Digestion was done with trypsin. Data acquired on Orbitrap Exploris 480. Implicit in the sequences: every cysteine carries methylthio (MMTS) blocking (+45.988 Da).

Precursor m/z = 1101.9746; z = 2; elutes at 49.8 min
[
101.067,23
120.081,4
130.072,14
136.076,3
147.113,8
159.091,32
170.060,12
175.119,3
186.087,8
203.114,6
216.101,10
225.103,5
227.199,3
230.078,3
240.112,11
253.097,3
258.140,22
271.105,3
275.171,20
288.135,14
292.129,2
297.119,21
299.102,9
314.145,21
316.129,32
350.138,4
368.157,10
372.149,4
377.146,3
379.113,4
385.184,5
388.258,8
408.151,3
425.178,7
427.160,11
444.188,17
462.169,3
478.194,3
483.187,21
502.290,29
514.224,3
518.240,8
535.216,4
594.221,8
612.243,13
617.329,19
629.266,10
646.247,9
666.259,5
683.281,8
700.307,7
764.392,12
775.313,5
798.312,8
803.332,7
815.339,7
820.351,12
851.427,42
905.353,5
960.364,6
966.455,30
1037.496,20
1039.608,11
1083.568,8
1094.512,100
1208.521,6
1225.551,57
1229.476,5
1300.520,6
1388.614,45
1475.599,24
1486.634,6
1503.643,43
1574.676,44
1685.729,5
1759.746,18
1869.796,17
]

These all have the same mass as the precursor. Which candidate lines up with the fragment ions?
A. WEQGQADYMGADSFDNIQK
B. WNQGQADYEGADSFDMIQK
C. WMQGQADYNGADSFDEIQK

A - WEQGQADYMGADSFDNIQK. Matched b and y ions: 19 for A, 3 for B and 3 for C.

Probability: 0.99
Assigned peaks:
ion	m/z
y1 +K	147.11
y2 +Q	275.17
y3 +I	388.26
y5 +DN	617.33
y6 +F	764.39
y7 +S	851.43
y8 +D	966.46
y9 +A	1037.50
y10 +G	1094.51
y11 +M	1225.55
y12 +Y	1388.61
y13 +D	1503.64
y14 +A	1574.68
y16 +GQ	1759.75
b2 +WE	316.13
b3 +Q	444.19
b5 +GQ	629.27
b6 +A	700.31
b7 +D	815.34
y11-NH3	1208.52
y13-NH3	1486.63
y15-NH3	1685.73
y17-H2O	1869.80
b3-NH3	427.16
b5-NH3	612.24
b6-NH3	683.28
b7-NH3	798.31
a2	288.14
internal QG	186.09
internal DN	230.08
internal QGQ	314.15
internal ADY	350.14
internal GQAD	372.15
internal FDN	377.15
internal QGQA	385.18
internal QADY	478.19
imm. F	120.08
imm. Y	136.08
imm. W	159.09